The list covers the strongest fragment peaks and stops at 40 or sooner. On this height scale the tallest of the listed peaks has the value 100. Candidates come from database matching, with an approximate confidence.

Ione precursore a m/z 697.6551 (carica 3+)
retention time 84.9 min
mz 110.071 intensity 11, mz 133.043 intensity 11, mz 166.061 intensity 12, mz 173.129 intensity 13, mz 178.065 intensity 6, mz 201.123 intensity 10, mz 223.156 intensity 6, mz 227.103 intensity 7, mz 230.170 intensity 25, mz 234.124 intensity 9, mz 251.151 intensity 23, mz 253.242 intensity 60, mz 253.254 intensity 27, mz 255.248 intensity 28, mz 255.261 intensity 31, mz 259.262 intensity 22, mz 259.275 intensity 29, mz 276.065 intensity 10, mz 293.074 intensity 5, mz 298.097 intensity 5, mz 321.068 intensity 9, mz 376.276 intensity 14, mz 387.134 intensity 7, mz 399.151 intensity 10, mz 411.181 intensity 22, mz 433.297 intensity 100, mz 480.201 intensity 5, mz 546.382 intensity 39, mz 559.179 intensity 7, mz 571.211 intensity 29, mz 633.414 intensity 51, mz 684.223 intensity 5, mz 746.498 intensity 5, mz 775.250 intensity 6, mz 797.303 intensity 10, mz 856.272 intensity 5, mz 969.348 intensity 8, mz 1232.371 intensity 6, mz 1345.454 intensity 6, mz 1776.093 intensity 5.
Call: IHC[Carbamidomethyl]C[Carbamidomethyl]PEGDTC[Carbamidomethyl]DLSIGK[TMT6plex]
Assignment confidence: firm, 99%
Lower-ranked matches: none
Formula: C82[13C]4H140N23[15N]O30S3; Calculated mass: 2089.9434 Da; Precursor mass error: +0.0 ppm; Explained intensity: 62%; Observed mass: 2089.943 Da; Stretches of unproven order: I1-H2, P5-E6, G7-D8, T9-D11
Peak assignments: {"110.071": "immonium H", "133.043": "immonium C(cam)", "173.129": "internal LS-CO", "201.123": "internal LS", "223.156": "a2", "227.103": "internal PE", "230.170": "whole tag", "251.151": "b2", "276.065": "internal C[Carbamidomethyl]D", "293.074": "internal C[Carbamidomethyl]C[Carbamidomethyl]-CO", "298.097": "internal HC[Carbamidomethyl]", "321.068": "internal C[Carbamidomethyl]C[Carbamidomethyl]", "376.276": "y1", "387.134": "internal C[Carbamidomethyl]PE", "399.151": "internal PEGD", "411.181": "b3", "433.297": "y2", "546.382": "y3", "571.211": "b4", "633.414": "y4", "746.498": "y5", "797.303": "b6", "969.348": "b8", "1345.454": "b11"}

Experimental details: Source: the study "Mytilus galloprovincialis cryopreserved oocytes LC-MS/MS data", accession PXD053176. Species: Mytilus galloprovincialis. Sample details: material: oocytes; multiplexed conditions: seawater control, DMSO 1.5 M, ethylene glycol 1.5 M, each cryoprotectant with flash freezing or monitored slow freezing; fraction: 2. Protease for the digest: trypsin. Measured on LTQ Orbitrap Elite.